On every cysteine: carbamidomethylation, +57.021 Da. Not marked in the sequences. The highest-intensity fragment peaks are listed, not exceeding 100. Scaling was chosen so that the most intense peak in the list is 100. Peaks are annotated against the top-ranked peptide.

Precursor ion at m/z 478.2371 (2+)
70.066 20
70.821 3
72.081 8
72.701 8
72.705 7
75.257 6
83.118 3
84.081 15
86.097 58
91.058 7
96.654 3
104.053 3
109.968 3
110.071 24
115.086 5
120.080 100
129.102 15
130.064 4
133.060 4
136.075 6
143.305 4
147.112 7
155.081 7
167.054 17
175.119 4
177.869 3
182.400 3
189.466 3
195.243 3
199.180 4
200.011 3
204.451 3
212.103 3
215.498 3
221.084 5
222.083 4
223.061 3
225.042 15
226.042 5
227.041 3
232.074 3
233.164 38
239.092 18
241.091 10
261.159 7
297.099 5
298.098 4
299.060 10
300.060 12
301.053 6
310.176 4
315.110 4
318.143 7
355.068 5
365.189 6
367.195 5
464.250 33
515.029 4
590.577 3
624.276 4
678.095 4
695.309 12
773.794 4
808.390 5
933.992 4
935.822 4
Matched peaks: 147.11 is y1 | 310.18 is y2 | 367.20 is y3 | 464.25 is y4 | 624.28 is y5 | 695.31 is y6 | 808.39 is y7 | 261.16 is b2 | 129.10 is y1-H2O | 233.16 is a2 | 155.08 is internal-PG | 232.07 is internal-AC | 315.11 is internal-CPG | 318.14 is internal-PGY | 70.07 is Imm-P | 84.08 is Imm-K-NH3 | 86.10 is Imm-L/I | 120.08 is Imm-F | 136.08 is Imm-Y
Suggested sequence: FLACPGYK
Est. probability: 99%
Molecular formula: C45H66N10O11S
Calculated mass: 954.4633 Da
Precursor error: -3.8 ppm
Matched intensity: 56%
Protein match: DNA topoisomerase 1 (topA, A0A0K2G8P4)
Protein positions: 627-634
Measured neutral mass: 954.460 Da

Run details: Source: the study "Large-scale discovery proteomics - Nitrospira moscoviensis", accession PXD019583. Sample source (organism): Nitrospira moscoviensis. Sample conditions: run type: fraction series; strain: M-1; genome: NZ_CP011801.1; material: cells; medium: NOB mineral salts medium with nitrite; setting: membrane bioreactor, steady state; extract: soluble protein fraction, high pH reversed-phase fractionated; fraction: high pH fraction 6. Peptides were generated by digestion with trypsin. Acquisition was done on Q Exactive.